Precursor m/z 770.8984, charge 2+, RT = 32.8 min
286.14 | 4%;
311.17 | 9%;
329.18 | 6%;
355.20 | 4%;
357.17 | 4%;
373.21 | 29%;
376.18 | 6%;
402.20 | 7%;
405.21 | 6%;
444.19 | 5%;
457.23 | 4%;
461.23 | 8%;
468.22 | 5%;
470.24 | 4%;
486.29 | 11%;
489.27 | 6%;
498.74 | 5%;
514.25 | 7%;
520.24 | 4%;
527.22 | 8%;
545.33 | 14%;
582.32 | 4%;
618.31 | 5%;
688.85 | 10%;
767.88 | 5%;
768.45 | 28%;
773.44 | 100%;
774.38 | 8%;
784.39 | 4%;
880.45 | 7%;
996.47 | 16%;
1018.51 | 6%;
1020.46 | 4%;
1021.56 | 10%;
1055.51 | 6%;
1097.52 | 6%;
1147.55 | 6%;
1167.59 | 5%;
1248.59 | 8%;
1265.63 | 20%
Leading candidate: FKEDSYSVVLPEK (high, 85%)
Formula: C71H109N15O23 | Theoretical neutral mass: 1539.7821 Da | Precursor mass error: +0.1 ppm | Matched intensity: 26% | Bonds covered: 5 of 12 | Precursor neutral mass: 1539.782 Da
Interpreted peaks:
mz,ion
373.21,y3
1265.63,b11
486.29,y4
1021.56,y9
688.85,b12-H2O++
1248.59,b11-NH3
405.21,b3
1055.51,b9
520.24,b4
355.20,y3-H2O

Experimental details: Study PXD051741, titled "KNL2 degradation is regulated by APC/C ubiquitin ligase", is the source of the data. In terms of species, the sample is from Arabidopsis thaliana. Experimental condition: extract: IgG bead affinity purification, in-gel tryptic digest. Proteolysis: trypsin. Spectra from maXis.